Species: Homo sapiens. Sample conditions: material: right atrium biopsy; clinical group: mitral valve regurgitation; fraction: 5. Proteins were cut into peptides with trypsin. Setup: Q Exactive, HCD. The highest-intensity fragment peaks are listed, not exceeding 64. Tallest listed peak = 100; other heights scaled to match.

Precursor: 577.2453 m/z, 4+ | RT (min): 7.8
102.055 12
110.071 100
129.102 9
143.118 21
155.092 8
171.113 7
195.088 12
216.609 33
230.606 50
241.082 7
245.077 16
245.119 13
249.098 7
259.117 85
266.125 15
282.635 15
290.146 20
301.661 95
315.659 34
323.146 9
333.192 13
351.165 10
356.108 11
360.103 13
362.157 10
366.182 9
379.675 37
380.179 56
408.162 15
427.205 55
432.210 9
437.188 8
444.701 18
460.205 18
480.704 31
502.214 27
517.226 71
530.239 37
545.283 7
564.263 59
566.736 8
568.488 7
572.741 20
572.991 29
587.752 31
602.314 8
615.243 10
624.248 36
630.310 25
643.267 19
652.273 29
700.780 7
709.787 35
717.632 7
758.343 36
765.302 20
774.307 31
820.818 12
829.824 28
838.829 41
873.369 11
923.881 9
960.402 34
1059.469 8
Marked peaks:
290.146 y2
427.205 y3
564.263 y4
282.635 y4++
351.165 y5++
758.343 y6
379.675 y6++
873.369 y7
437.188 y7++
960.402 y8
480.704 y8++
1059.469 y9
530.239 y9++
587.752 y10++
652.273 y11++
709.787 y12++
774.307 y13++
838.829 y14++
923.881 y16++
266.125 b2
323.146 b3
460.205 b4
230.606 b4++
517.226 b5
259.117 b5++
630.310 b6
315.659 b6++
380.179 b7++
444.701 b8++
502.214 b9++
566.736 b10++
624.248 b11++
643.267 y11-H2O++
700.780 y12-H2O++
765.302 y13-H2O++
829.824 y14-H2O++
249.098 b2-NH3
615.243 b11-H2O++
432.210 a4
602.314 a6
572.741 prec-H2O++++
572.991 prec-NH3++++
143.118 internal GI-CO
171.113 internal GI
195.088 internal GH
245.077 internal ED
360.103 internal DED
102.055 imm E
110.071 imm H
Proposed peptide: HQGHGIEEDEDVSDGHHHRD
Reliability: very high
PTMs: none | Elemental formula: C92H132N34O37 | Bond coverage: 17 of 19 | Species: Homo sapiens | Observed mass: 2304.952 Da